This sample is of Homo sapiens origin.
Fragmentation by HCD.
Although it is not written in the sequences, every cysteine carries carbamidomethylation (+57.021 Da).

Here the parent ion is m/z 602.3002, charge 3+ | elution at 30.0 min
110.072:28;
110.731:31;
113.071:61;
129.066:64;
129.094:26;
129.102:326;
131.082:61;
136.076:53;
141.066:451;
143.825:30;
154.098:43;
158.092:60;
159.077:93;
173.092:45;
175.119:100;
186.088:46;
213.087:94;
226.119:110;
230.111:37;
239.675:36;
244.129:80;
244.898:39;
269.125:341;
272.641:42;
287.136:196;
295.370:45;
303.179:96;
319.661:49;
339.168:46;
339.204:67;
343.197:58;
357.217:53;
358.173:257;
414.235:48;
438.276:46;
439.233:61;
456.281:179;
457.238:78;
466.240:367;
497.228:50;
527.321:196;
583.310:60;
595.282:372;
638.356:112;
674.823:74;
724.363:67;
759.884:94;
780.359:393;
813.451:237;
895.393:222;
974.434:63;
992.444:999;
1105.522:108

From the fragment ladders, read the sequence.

From precursor m/z 602.3002 and charge 3+, the neutral mass comes to 1803.879 Da.

y series, read from the C-terminus, beginning at water plus a proton (19.018):
y1 175.119: +156.101 = R
y2 303.179: +128.060 = Q
y3 466.240: +163.061 = Y
y4 595.282: +129.042 = E
y6 780.359: +185.077 = a mass that would fit A + N, or G + Q
y7 895.393: +115.034 = D
y8 992.444: +97.051 = P
y9 1105.522: +113.078 = L/I
Remaining mass between the last y ion and MH+: 699.36 = residues left unassigned

Stepping through the b ions from the N-terminus, beginning from a proton (1.007):
b2 159.077: +158.070 = a mass that would fit A + S, or G + T
b3 287.136: +128.059 = Q
b4 358.173: +71.037 = A
b5 457.238: +99.065 = V
b? 813.451: +356.213 = residues left unassigned

From b 457.238, y 1105.522 and the neutral mass: 243.13 = a mass that would fit D + K, or R + S

So far the sequence reads <gap 158.070>QAV<gap 243.13>LPD<gap 185.077>EYQR, with masses in place of the unread parts. Mass does not tell L from I, so L stands for either.

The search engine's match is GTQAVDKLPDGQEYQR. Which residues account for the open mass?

GT accounts for the 158.070 gap (calc. 158.069).
DK accounts for the 243.13 gap (calc. 243.122).
GQ accounts for the 185.077 gap (calc. 185.080).
Total: 1803.875 Da calculated, 1803.879 Da from the precursor.

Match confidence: 0.99
Annotation:
175.119 y(1)
303.179 y(2)
466.240 y(3)
595.282 y(4)
780.359 y(6)
895.393 y(7)
992.444 y(8)
1105.522 y(9)
674.823 y(11)^2
724.363 y(12)^2
759.884 y(13)^2
159.077 b(2)
287.136 b(3)
358.173 b(4)
457.238 b(5)
813.451 b(8)
158.092 y(1)-NH3
974.434 y(8)-H2O
141.066 b(2)-H2O
269.125 b(3)-H2O
439.233 b(5)-H2O
131.082 a(2)
186.088 internal GQ
213.087 internal PD
244.129 internal DK
343.197 internal VDK
357.217 internal DKL
414.235 internal AVDK
456.281 internal VDKL
136.076 imm Y